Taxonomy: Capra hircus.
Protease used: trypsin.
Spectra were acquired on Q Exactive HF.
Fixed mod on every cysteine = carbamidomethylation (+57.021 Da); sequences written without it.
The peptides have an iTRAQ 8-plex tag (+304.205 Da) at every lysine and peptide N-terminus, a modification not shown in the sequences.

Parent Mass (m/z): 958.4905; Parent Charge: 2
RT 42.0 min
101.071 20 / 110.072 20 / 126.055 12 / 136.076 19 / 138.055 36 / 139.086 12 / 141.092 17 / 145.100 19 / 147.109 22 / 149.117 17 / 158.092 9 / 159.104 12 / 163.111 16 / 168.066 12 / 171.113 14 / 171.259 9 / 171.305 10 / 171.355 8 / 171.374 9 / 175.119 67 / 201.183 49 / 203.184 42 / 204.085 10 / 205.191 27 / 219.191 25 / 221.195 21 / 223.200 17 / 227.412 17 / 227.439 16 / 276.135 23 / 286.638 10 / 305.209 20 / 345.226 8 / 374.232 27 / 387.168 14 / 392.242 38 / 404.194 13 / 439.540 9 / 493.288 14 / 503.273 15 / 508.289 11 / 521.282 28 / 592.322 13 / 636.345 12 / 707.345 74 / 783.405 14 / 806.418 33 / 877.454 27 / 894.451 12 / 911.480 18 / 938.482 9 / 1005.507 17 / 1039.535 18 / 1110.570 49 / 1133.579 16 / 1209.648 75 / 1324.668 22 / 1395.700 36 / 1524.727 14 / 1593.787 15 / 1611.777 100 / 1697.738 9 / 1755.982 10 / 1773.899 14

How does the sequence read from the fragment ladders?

The precursor's neutral mass is 1914.966 Da, given m/z 958.4905 and charge 2+.

Start at 19.018 (water plus a proton) and follow the y series from the C-terminus:
y1 175.119: +156.101 = R
y3 345.226: +170.107 = a gap that may be A + V, or G + L/I (this step gives no order)
y4 508.289: +163.063 = Y
y5 636.345: +128.056 = Q
y6 783.405: +147.060 = F
y7 911.480: +128.075 = Q
y8 1039.535: +128.055 = Q
y9 1110.570: +71.035 = A
y10 1209.648: +99.078 = V
y11 1324.668: +115.020 = D
y12 1395.700: +71.032 = A
y13 1524.727: +129.027 = E
Last y -> MH+ (whole peptide): 391.25 = S with the terminal +304.21

b series read N-terminus first; origin at a proton (1.007):
b1 392.242: +391.235 = S with the terminal +304.21
b2 521.282: +129.040 = E
b3 592.322: +71.040 = A
b4 707.345: +115.023 = D
b5 806.418: +99.073 = V
b6 877.454: +71.036 = A
b7 1005.507: +128.053 = Q
b8 1133.579: +128.072 = Q

Together the steps give SEADVAQQFQY[gap 170.107]R, with each open stretch written as its mass.

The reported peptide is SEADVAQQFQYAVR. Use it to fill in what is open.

170.107 Da is AV, whose residues add up to 170.106.
The whole peptide comes to 1914.974 Da, against 1914.966 measured.

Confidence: 99%
Fragment assignments:
m/z 1209.648: y10
m/z 707.345: b4
m/z 175.119: y1
m/z 1110.570: y9
m/z 392.242: b1
m/z 1395.700: y12
m/z 806.418: b5
m/z 521.282: b2
m/z 877.454: b6
m/z 276.135: internal QF
m/z 1324.668: y11
m/z 101.071: imm Q
m/z 136.076: imm Y
m/z 911.480: y7
m/z 1039.535: y8
m/z 1005.507: b7
m/z 1133.579: b8
m/z 503.273: b2-H2O
m/z 783.405: y6
m/z 1524.727: y13
m/z 171.113: internal VA
m/z 493.288: a2
m/z 404.194: internal QQF
m/z 592.322: b3
m/z 894.451: y7-NH3
m/z 636.345: y5
m/z 508.289: y4
m/z 158.092: y1-NH3
m/z 345.226: y3